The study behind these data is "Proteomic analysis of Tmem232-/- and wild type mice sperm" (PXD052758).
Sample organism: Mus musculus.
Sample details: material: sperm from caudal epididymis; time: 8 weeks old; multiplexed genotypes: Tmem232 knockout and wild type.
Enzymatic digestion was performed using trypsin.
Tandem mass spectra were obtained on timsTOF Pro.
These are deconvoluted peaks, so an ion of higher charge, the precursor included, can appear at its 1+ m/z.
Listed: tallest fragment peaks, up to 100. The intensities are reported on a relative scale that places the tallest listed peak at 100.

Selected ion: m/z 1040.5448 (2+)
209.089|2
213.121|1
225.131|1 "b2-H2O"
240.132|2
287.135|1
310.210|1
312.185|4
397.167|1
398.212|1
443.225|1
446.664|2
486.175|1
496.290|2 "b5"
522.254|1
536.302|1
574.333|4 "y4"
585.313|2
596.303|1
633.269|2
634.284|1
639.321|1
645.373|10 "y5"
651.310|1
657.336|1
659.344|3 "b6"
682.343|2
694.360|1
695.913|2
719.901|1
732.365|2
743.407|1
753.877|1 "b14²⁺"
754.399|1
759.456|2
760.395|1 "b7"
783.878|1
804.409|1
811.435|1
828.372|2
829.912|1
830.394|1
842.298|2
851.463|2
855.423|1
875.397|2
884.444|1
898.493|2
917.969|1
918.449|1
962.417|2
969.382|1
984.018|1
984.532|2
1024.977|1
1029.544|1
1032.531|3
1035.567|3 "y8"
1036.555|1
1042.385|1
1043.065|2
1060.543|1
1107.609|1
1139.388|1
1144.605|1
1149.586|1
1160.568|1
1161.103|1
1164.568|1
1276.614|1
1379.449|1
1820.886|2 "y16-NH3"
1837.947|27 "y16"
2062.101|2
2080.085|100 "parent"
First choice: NKPGVYTDVANYLAWIQK
Certainty: 0.90
Chemical formula: C97H146N24O27
Bond coverage: 7 of 17
Residues the ladder does not order: N1-K2, P3-V5, D8-A10, N11-L13, W15-K18